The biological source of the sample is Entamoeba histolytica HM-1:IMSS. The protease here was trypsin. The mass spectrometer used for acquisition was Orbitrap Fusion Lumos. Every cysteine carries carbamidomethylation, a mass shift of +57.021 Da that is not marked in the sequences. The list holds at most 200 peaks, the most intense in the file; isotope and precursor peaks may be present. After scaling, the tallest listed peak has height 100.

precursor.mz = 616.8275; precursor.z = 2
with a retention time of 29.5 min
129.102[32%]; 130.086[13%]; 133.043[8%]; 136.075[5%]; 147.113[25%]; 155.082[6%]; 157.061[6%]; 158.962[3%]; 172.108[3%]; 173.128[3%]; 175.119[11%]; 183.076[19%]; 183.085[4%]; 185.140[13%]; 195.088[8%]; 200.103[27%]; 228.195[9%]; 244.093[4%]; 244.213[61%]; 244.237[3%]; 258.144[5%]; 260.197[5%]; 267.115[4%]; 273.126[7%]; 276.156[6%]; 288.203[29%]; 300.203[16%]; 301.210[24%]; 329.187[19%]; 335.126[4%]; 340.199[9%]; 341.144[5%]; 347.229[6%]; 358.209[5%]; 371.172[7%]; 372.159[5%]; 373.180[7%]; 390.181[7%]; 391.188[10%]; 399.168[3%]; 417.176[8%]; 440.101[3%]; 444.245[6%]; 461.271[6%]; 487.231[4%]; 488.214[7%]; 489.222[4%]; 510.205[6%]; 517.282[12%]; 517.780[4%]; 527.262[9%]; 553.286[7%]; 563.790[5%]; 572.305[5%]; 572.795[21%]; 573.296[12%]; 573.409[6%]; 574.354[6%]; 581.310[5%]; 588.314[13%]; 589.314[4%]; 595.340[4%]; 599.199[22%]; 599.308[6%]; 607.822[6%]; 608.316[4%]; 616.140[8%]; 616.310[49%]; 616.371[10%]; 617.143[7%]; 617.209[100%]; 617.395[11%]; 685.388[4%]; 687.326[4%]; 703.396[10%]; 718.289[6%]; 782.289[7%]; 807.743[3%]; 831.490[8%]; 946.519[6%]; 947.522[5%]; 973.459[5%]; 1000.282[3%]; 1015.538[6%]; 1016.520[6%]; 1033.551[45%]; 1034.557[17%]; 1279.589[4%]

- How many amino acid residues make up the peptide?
  Number of residues: 11.

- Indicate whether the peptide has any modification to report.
  Negative.

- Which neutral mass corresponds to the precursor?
  M = (m/z − 1.00728) × 2 = 1231.640 Da.

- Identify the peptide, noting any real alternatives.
  AQSDKELNSLK
Conf.: 99%

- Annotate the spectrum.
  147.113: y1
260.197: y2
347.229: y3
461.271: y4
574.354: y5
703.396: y6
831.490: y7
946.519: y8
1033.551: y9
517.282: y9^2
581.310: y10^2
200.103: b2
973.459: b9
487.231: b9^2
129.102: y1-H2O
130.086: y1-NH3
444.245: y4-NH3
685.388: y6-H2O
1015.538: y9-H2O
1016.520: y9-NH3
572.305: y10-H2O^2
572.795: y10-NH3^2
183.076: b2-NH3
172.108: a2
607.822: precursor-H2O^2
517.780: y9^2 13C
573.296: y10-NH3^2 13C
947.522: y8 13C
1034.557: y9 13C

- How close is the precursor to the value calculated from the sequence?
  The error is -0.3 ppm relative to the theoretical m/z of 616.8277.

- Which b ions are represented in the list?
  b2 and b9.

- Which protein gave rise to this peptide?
  Myosin heavy chain (EHI_110180, C4LU72), residues 1331 to 1341.

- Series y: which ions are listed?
  y1, y2, y3, y4, y5, y6, y7, y8, y9 and y10.